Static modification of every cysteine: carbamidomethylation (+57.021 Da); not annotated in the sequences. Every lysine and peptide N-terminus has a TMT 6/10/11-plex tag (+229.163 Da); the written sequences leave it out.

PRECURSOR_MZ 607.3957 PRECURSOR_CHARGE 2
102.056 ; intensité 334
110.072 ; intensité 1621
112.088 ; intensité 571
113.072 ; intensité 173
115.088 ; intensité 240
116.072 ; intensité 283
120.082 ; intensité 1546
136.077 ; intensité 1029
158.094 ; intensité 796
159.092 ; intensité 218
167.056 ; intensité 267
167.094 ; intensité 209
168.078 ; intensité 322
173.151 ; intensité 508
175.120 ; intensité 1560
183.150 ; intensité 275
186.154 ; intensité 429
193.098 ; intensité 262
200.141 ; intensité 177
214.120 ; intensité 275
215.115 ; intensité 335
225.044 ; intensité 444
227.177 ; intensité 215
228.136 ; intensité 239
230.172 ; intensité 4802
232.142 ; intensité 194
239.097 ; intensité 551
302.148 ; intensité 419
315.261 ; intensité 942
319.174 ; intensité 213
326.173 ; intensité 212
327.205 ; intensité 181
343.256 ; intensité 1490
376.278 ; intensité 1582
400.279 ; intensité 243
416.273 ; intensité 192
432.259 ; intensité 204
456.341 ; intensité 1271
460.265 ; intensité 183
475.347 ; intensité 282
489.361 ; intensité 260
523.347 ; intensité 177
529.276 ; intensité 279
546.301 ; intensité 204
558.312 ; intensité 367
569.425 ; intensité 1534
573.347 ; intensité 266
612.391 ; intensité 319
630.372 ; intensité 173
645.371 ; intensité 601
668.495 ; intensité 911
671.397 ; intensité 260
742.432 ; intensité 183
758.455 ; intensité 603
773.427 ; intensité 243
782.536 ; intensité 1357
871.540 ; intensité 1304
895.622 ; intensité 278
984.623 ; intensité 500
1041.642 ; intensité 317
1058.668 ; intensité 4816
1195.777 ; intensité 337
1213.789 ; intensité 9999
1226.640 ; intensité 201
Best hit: LLLVNLSGR
Match confidence: confident
Mods: only the fixed ones
Elemental formula: C52[13C]4H101N14[15N]O14
Calculated mass: 1212.7757 Da
Backbone bonds with an ion: 8 of 8
Protein's organism: Cupriavidus necator
Measured neutral mass: 1212.777 Da
Peak labels: {"112.088": "R-NH3 immonium", "158.094": "y1-NH3", "175.120": "y1", "215.115": "y2-NH3", "230.172": "whole tag", "232.142": "y2", "302.148": "y3-NH3", "315.261": "a1", "319.174": "y3", "327.205": "internal LVN", "343.256": "b1", "432.259": "y4", "456.341": "b2", "529.276": "y5-NH3", "546.301": "y5", "569.425": "b3", "645.371": "y6", "668.495": "b4", "758.455": "y7", "782.536": "b5", "871.540": "y8", "895.622": "b6", "1213.789": "p"}

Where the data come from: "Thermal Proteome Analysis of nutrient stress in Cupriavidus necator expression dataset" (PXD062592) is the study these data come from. Taxon: Cupriavidus necator H16. Sample details: strain: H16; material: cells. Protease used: trypsin. What were the spectra measured on? Q Exactive. Processing: isotope clusters collapsed and converted to charge 1; other peaks left as measured.